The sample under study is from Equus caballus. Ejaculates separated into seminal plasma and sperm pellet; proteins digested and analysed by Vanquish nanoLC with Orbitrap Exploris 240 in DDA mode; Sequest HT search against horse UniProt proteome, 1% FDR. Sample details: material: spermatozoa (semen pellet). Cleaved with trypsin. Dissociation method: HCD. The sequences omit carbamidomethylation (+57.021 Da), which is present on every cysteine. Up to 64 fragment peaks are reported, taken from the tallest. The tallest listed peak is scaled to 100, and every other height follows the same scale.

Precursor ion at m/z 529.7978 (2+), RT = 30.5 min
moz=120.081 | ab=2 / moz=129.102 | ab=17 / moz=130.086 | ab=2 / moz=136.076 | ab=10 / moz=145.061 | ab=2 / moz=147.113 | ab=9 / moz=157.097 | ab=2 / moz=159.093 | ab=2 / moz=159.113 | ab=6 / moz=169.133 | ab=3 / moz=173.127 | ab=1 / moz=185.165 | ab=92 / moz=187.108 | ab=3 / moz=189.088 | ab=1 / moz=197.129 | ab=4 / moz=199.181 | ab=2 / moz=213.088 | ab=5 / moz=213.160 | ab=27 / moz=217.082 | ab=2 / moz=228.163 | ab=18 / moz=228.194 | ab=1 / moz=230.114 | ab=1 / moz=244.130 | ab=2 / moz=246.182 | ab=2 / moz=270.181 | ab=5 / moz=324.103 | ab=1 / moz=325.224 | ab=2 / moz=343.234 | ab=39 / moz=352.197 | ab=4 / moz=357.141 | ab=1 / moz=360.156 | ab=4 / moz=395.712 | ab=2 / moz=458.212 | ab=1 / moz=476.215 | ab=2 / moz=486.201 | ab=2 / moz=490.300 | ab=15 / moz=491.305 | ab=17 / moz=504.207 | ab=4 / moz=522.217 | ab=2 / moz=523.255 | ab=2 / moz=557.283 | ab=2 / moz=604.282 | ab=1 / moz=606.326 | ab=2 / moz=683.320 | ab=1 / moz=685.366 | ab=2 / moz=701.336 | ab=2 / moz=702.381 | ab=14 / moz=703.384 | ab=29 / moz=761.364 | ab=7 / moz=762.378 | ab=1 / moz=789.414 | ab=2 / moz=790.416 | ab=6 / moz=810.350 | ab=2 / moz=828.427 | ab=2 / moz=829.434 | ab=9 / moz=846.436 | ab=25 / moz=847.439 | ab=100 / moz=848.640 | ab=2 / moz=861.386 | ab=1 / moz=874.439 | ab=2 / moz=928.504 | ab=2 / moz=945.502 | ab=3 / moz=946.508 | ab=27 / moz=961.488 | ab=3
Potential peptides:
#1 IVGSPDFPVK (0.99)
Modifications: none
Error: +0.2 ppm
Matched intensity: 50%
Backbone bonds with an ion: 8 of 9
Source protein: Zona pellucida binding protein (ZPBP, A0A3Q2GWC0)
Taxon: Equus caballus
Neutral mass: 1057.581 Da
Peak labels:
ion	m/z
imm. F	120.081
y_1-H2O	129.102
y_1-NH3	130.086
GS internal	145.061
y_1	147.113
VG internal	157.097
PV-CO internal	169.133
a_2	185.165
PV internal	197.129
PD internal	213.088
b_2	213.160
VGS internal	244.130
y_2	246.182
b_3	270.181
y_3-H2O	325.224
y_3	343.234
GSPD internal	357.141
PDF internal	360.156
y_4	490.300
y_6	702.381
y_7	789.414
y_8-H2O	828.427
y_8	846.436
y_9	945.502